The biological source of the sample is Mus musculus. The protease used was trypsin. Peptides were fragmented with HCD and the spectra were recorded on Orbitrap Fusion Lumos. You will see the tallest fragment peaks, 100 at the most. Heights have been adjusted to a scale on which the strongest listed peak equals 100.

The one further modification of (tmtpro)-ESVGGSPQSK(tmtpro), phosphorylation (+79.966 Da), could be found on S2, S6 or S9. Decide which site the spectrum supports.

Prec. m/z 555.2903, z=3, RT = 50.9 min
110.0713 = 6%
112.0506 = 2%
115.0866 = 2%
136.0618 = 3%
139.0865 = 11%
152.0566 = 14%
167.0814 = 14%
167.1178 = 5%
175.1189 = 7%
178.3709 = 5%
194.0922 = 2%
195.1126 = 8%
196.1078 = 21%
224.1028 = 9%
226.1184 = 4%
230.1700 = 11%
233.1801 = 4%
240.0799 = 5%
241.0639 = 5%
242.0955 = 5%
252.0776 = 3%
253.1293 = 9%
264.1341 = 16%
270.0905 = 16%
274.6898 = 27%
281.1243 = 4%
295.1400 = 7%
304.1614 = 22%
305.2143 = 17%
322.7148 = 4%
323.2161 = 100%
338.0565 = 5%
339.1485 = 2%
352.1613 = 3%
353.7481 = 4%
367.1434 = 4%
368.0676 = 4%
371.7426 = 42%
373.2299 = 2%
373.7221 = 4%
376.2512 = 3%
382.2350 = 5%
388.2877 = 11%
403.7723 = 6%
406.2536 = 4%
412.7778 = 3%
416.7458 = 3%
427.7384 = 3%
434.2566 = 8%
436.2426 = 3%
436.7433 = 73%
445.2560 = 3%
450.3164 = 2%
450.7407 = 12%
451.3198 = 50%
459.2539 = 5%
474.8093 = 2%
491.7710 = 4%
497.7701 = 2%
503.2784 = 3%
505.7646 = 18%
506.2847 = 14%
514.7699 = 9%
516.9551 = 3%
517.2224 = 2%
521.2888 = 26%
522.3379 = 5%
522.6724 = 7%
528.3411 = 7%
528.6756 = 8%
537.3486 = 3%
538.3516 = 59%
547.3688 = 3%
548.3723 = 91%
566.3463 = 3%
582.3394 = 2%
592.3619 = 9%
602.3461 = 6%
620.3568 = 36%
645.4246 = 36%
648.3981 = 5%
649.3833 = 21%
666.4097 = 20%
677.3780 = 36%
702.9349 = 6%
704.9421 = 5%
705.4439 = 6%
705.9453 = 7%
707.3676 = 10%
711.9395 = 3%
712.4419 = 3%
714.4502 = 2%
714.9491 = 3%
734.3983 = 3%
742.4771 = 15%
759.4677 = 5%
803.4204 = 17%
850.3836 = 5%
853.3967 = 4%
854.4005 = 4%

Site = S6; peptide = (tmtpro)-ESVGGS(ph)PQSK(tmtpro). There is a fit between y4 2+ at 382.2350, y2 at 538.3516 and y3 at 666.4097 and S6, and none between y4 2+ at 382.2350, y2 at 538.3516 and y3 at 666.4097 and S9. The ions b2 at 521.2888, b3 at 620.3568 and b4 at 677.3780 fit S6 and not S2.

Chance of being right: 0.99
What each peak is:
305.2143	whole tag
373.2299	y4-H2O 2+
373.7221	y4-NH3 2+
382.2350	y4 2+
416.7458	y5-H3PO4 2+
434.2566	b1
445.2560	y6-H3PO4 2+
451.3198	y1
503.2784	b2-H2O
521.2888	b2
538.3516	y2
592.3619	a3
602.3461	b3-H2O
620.3568	b3
648.3981	y3-H2O
649.3833	y3-NH3
666.4097	y3
677.3780	b4
734.3983	b5
803.4204	b6-H3PO4